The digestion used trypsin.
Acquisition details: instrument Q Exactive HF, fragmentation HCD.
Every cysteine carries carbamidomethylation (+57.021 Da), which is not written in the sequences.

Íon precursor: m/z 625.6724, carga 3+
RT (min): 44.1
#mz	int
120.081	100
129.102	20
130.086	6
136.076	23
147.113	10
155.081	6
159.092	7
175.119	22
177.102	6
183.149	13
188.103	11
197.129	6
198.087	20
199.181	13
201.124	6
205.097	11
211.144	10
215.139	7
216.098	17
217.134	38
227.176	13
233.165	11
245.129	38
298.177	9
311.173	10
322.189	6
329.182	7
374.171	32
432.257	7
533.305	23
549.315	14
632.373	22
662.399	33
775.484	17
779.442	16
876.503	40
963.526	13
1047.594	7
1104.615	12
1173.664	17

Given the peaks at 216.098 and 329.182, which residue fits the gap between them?
Difference 113.084, in line with leucine or isoleucine (L/I) (residue mass 113.084).

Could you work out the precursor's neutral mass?
It is 1873.995 Da, since (m/z − 1.00728) × 3 gives that value.

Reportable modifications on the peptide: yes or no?
Negative.

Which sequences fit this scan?
NTIPFEPLSPFVTSGIR [0.99]

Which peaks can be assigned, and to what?
120.081 = imm(F), 876.503 = y8, 245.129 = internal PF, 217.134 = internal PF-CO, 374.171 = internal PFE, 533.305 = y5, 175.119 = y1, 632.373 = y6, 198.087 = b2-H2O, 216.098 = b2, 1173.664 = y11, 779.442 = y7, 183.149 = internal IP-CO, 963.526 = y9, 188.103 = a2, 211.144 = internal IP, 311.173 = b3-H2O, 298.177 = internal PLS, 432.257 = y4, 215.139 = internal TI, 329.182 = b3, 201.124 = internal LS, 197.129 = internal TI-H2O